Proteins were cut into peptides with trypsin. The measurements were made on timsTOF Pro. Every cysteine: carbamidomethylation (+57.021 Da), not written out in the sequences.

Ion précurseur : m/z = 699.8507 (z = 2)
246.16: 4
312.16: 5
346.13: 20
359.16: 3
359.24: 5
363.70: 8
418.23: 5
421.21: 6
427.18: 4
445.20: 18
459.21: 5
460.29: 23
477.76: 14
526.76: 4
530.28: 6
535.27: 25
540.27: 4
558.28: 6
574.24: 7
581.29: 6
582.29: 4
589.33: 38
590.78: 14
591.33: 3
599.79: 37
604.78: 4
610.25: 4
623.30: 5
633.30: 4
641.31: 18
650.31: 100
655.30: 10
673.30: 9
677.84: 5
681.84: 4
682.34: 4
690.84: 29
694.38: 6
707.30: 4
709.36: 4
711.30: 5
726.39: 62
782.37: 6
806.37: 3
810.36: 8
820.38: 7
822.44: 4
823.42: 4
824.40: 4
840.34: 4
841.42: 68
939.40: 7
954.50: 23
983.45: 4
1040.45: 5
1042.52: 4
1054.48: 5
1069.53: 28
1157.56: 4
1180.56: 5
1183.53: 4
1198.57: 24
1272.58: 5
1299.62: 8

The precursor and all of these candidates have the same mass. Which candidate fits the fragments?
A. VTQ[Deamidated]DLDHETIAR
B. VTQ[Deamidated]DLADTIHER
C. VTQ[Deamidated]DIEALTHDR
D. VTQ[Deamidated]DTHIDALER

VTQ[Deamidated]DLDHETIAR (A). Count of matched b and y ions: 22 for A, 12 for B, 12 for C and 9 for D.

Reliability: confident, 99%
Fragment assignments: 246.16 [y(2)], 312.16 [b(3)-H2O], 346.13 [int(TQ[Deamidated]D)], 359.24 [y(3)], 363.70 [y(6)(2+)], 421.21 [y(7)(2+)], 427.18 [b(4)-H2O], 445.20 [b(4)], 459.21 [int(TQ[Deamidated]DL)], 460.29 [y(4)], 477.76 [y(8)(2+)], 530.28 [a(5)], 535.27 [y(9)(2+)], 540.27 [b(5)-H2O], 558.28 [b(5)], 589.33 [y(5)], 590.78 [y(10)-H2O(2+)], 599.79 [y(10)(2+)], 641.31 [y(11)-H2O(2+)], 650.31 [y(11)(2+)], 673.30 [b(6)], 690.84 [precursor-H2O(2+)], 709.36 [y(6)-NH3], 726.39 [y(6)], 782.37 [a(7)], 810.36 [b(7)], 824.40 [y(7)-NH3], 841.42 [y(7)], 939.40 [b(8)], 954.50 [y(8)], 1040.45 [b(9)], 1069.53 [y(9)], 1180.56 [y(10)-H2O], 1198.57 [y(10)], 1299.62 [y(11)]